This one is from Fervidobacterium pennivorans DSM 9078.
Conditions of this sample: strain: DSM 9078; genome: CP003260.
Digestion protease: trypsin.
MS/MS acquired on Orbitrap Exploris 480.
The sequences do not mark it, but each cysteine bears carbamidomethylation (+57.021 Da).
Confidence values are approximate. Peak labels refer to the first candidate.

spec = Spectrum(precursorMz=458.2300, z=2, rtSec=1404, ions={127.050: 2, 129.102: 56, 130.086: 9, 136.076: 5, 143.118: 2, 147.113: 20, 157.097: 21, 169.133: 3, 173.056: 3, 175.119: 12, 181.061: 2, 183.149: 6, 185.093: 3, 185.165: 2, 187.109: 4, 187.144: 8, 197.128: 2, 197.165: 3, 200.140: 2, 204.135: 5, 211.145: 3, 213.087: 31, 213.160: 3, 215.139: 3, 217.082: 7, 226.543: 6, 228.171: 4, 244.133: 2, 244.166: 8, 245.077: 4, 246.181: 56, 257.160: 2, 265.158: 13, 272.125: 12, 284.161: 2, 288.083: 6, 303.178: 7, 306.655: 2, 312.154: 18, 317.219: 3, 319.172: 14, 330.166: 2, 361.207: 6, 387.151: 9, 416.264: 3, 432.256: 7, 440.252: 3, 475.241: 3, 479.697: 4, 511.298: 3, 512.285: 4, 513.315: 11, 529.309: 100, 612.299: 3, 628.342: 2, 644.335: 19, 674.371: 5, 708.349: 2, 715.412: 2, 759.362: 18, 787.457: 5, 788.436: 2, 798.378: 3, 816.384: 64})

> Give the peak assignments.
129.10 (a2), 157.10 (b2), 173.06 (int GD), 175.12 (y1), 183.15 (int PI-CO), 185.09 (int DP-CO), 211.15 (int PI), 213.09 (int DP), 265.16 (y5++), 272.13 (b3), 288.08 (int GDD), 319.17 (y3), 387.15 (b4), 432.26 (y4), 511.30 (y5-H2O), 512.29 (y5-NH3), 529.31 (y5), 644.34 (y6), 759.36 (y7), 798.38 (y8-H2O), 816.38 (y8)

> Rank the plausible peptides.
VGDDPIGSR (secure)

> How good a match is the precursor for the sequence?
The deviation from the calculated m/z of 458.2302 is -0.3 ppm.